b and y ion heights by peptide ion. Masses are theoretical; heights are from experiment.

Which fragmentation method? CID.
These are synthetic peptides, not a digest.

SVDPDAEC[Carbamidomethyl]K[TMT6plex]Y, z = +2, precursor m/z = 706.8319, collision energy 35
<pre>
(302.135,3) b3+,
(399.187,1) b4+,
(514.214,2) b5+,
(539.339,5) y2+,
(556.268,100) y7++,
(585.251,6) b6+,
(613.782,67) y8++,
(616.295,25) b9++,
(663.316,1) y9++,
(699.370,16) y3+,
(714.294,2) b7+,
(828.412,10) y4+,
(874.325,2) b8+,
(899.449,4) y5+,
(1014.476,2) y6+,
(1111.529,6) y7+,
(1226.556,3) y8+
</pre>

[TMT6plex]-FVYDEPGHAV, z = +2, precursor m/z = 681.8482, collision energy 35
<pre>
(326.182,4) y3+,
(362.667,5) y7++,
(377.239,1) b1+,
(444.198,1) y8++,
(476.307,2) b2+,
(480.257,23) y5+,
(587.790,100) b8++,
(609.299,17) y6+,
(623.309,88) b9++,
(639.370,2) b3+,
(754.397,39) b4+,
(883.440,48) b5+,
(887.389,1) y8+,
(980.493,1) b6+,
(1037.514,16) b7+
</pre>

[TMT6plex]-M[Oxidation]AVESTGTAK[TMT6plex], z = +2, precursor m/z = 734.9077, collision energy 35
<pre>
(376.276,67) y1+,
(377.206,33) b1+,
(447.313,33) y2+,
(448.243,33) b2+,
(547.311,50) b3+,
(548.361,17) y3+,
(605.382,33) y4+,
(676.354,67) b4+,
(706.430,50) y5+,
(793.462,100) y6+,
(922.504,67) y7+,
(1021.573,17) y8+,
(1022.503,50) b8+,
(1092.610,67) y9+,
(1093.540,33) b9+
</pre>

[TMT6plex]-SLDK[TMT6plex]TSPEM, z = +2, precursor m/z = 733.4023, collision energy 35
<pre>
(317.202,5) b1+,
(376.154,7) y3+,
(430.286,7) b2+,
(451.789,11) b4++,
(461.249,1) y6++,
(463.186,2) y4+,
(502.313,15) b5++,
(545.313,100) b3+,
(594.355,5) b7++,
(658.877,86) b8++,
(902.571,3) b4+,
(921.491,64) y6+,
(1003.619,5) b5+,
(1036.518,8) y7+,
(1090.651,11) b6+,
(1149.602,5) y8+
</pre>

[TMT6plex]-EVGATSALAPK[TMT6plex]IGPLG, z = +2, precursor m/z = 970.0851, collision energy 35
<pre>
(359.213,11) b1+,
(456.282,1) y5+,
(458.281,11) b2+,
(515.303,10) b3+,
(586.340,14) b4+,
(687.387,14) b5+,
(742.448,44) b11++,
(774.419,14) b6+,
(798.990,47) b12++,
(813.540,5) y6+,
(827.501,46) b13++,
(845.457,34) b7+,
(876.027,4) b14++,
(910.592,100) y7+,
(932.569,28) b15++,
(958.541,16) b8+,
(981.629,30) y8+,
(1029.578,77) b9+,
(1094.714,17) y9+,
(1126.631,1) b10+,
(1165.751,10) y10+,
(1252.783,13) y11+,
(1353.830,10) y12+,
(1424.867,4) y13+,
(1481.889,10) y14+,
(1483.888,3) b11+,
(1580.957,6) y15+,
(1596.973,1) b12+
</pre>

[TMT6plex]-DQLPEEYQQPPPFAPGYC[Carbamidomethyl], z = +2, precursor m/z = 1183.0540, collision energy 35
<pre>
(496.186,13) y4+,
(567.223,5) y5+,
(586.340,2) b3+,
(811.344,1) y7+,
(812.435,1) b5+,
(908.397,4) y8+,
(941.478,2) b6+,
(1005.450,97) y9+,
(1104.541,3) b7+,
(1133.508,5) y10+,
(1232.600,6) b8+,
(1261.567,1) y11+,
(1360.658,100) b9+,
(1424.630,2) y12+,
(1457.711,3) b10+,
(1779.768,2) y15+,
(1798.885,7) b13+,
(1869.922,17) b14+
</pre>

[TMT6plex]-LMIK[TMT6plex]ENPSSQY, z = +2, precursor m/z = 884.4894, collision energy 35
<pre>
(310.140,1) y2+,
(343.254,12) b1+,
(397.172,1) y3+,
(474.295,15) b2+,
(537.343,22) b5++,
(581.257,22) y5+,
(587.379,13) b3+,
(594.365,47) b6++,
(642.891,14) b7++,
(686.407,42) b8++,
(695.299,7) y6+,
(729.923,37) b9++,
(793.952,100) b10++,
(824.342,3) y7+,
(944.637,14) b4+,
(1073.679,22) b5+,
(1181.600,18) y8+,
(1187.722,59) b6+,
(1294.684,10) y9+,
(1371.807,5) b8+,
(1425.724,15) y10+,
(1458.839,5) b9+
</pre>

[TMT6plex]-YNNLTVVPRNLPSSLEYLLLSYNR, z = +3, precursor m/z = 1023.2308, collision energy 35
<pre>
(393.234,13) b1+,
(452.225,5) y3+,
(507.276,14) b2+,
(521.290,2) y8++,
(539.257,14) y4+,
(585.811,2) y9++,
(621.319,38) b3+,
(642.353,3) y10++,
(643.875,16) b9++,
(652.341,19) y5+,
(685.869,3) y11++,
(700.896,17) b10++,
(729.385,3) y12++,
(734.403,36) b4+,
(757.438,35) b11++,
(765.425,21) y6+,
(777.912,3) y13++,
(805.964,6) b12++,
(834.454,6) y14++,
(835.451,54) b5+,
(849.480,10) b13++,
(878.509,24) y7+,
(891.475,5) y15++,
(892.996,19) b14++,
(934.520,68) b6+,
(949.539,22) b15++,
(969.526,11) y16++,
(1033.588,78) b7+,
(1041.573,57) y8+,
(1067.586,21) y18++,
(1095.591,89) b17++,
(1117.121,16) y19++,
(1130.641,5) b8+,
(1152.134,100) b18++,
(1167.644,75) y20++,
(1170.615,21) y9+,
(1208.676,70) b19++,
(1224.187,40) y21++,
(1265.218,40) b20++,
(1281.208,41) y22++,
(1283.699,13) y10+,
(1286.742,5) b9+,
(1308.734,16) b21++,
(1338.229,97) y23++,
(1370.731,13) y11+,
(1390.265,3) b22++,
(1400.785,2) b10+,
(1447.287,40) b23++,
(1457.763,67) y12+,
(1513.869,5) b11+,
(1554.816,70) y13+,
(1667.900,13) y14+,
(1781.943,13) y15+
</pre>

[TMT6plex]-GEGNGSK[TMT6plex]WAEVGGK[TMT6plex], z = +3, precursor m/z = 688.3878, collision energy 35
<pre>
(490.319,33) y3+,
(637.848,33) b8++,
(666.906,100) y8++,
(673.367,33) b9++,
(737.888,100) b10++,
(787.422,33) b11++
</pre>